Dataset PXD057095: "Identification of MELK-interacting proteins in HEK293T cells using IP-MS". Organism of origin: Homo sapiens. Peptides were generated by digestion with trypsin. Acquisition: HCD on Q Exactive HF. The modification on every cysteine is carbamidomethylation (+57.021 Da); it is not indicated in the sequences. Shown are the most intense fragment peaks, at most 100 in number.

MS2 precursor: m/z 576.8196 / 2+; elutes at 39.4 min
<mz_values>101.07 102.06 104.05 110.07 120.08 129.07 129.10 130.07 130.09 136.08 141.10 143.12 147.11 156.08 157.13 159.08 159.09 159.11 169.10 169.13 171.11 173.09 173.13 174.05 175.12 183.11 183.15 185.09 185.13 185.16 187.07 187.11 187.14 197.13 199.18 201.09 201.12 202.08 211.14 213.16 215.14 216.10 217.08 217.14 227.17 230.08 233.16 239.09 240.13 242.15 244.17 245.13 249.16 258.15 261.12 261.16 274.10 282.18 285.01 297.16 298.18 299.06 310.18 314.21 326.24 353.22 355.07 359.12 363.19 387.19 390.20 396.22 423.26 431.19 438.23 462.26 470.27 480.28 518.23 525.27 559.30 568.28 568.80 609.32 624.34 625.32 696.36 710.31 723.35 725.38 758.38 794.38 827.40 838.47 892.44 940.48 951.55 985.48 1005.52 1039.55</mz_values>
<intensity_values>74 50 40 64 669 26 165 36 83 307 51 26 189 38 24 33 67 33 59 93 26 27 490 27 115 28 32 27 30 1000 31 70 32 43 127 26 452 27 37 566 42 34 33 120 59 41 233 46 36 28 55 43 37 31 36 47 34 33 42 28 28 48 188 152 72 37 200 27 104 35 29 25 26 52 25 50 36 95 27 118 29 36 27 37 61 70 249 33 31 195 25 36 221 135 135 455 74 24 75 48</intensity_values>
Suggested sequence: LVLMSEGLYK
ID confidence: firm
PTMs: none; Chemical formula: C53H89N11O15S; Monoisotopic mass: 1151.6260 Da; Mass error: -1.2 ppm; Bonds covered: 9 of 9; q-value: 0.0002; Peptide ends: one end was not made by the enzyme; Order taken from the database: none
Annotation: immonium E at 102.06, immonium M at 104.05, y1-H2O at 129.10, y1-NH3 at 130.09, immonium Y at 136.08, y1 at 147.11, a2 at 185.16, b2 at 213.16, internal SEG at 274.10, y2 at 310.18, b3 at 326.24, internal SEGL at 387.19, y3 at 423.26, y4 at 480.28, y5 at 609.32, y6 at 696.36, y7 at 827.40, y8 at 940.48, y9 at 1039.55